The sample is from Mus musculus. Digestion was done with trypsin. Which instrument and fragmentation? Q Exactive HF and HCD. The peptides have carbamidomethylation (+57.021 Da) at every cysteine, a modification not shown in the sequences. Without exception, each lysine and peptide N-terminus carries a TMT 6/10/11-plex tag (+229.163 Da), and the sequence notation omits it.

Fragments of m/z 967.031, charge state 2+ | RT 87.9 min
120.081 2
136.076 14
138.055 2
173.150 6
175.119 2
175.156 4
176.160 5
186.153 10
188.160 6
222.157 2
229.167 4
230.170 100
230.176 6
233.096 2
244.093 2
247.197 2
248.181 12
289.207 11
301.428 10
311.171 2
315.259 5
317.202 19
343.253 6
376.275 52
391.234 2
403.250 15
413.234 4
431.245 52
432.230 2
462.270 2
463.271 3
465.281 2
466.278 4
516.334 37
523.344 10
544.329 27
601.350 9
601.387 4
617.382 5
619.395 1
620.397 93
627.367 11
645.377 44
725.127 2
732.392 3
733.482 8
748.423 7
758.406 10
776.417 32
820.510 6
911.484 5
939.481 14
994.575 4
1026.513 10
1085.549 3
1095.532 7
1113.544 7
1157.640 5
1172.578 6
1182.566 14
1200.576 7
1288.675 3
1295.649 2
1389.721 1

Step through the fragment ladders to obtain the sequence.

Converting the precursor at m/z 967.031 (2+) to neutral mass gives 1932.047 Da.

y series from the C-terminal end, starting value H2O + H+ (19.018):
y1 376.275: +357.257 = K(+229.16)
y2 523.344: +147.069 = F
y3 620.397: +97.053 = P
y4 733.482: +113.085 = L/I
y5 820.510: +87.028 = S
y7 994.575: +174.065 = perhaps S + S
y8 1157.640: +163.065 = Y
y9 1288.675: +131.035 = M
y10 1389.721: +101.046 = T
From: last y ion; to: whole peptide (MH+); difference: 543.33 = residues left unassigned

The b series goes from the N-terminus, and its starting value is a proton (1.007):
b1 317.202: +316.195 = S with the terminal +229.16
b2 431.245: +114.043 = N
b3 544.329: +113.084 = L/I
b4 645.377: +101.048 = T
b5 776.417: +131.040 = M
b6 939.481: +163.064 = Y
b7 1026.513: +87.032 = S
b8 1113.544: +87.031 = S
b9 1200.576: +87.032 = S

Peptide: SNITMYSSSLPFK | calculated mass: 1932.043 Da. The steps do not tell L from I, so the letters chosen there are not shown by the ladders.

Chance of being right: 99%
What each peak is:
120.08 → immonium F
136.08 → immonium Y
230.17 → intact tag
233.10 → int(TM)
289.21 → a1
317.20 → b1
376.28 → y1
403.25 → a2
413.23 → b2-H2O
431.25 → b2
516.33 → a3
523.34 → y2
544.33 → b3
617.38 → a4
620.40 → y3
627.37 → b4-H2O
645.38 → b4
733.48 → y4
748.42 → a5
758.41 → b5-H2O
776.42 → b5
820.51 → y5
911.48 → a6
939.48 → b6
994.58 → y7
1026.51 → b7
1085.55 → a8
1095.53 → b8-H2O
1113.54 → b8
1157.64 → y8
1172.58 → a9
1182.57 → b9-H2O
1200.58 → b9
1288.68 → y9
1295.65 → b10-H2O
1389.72 → y10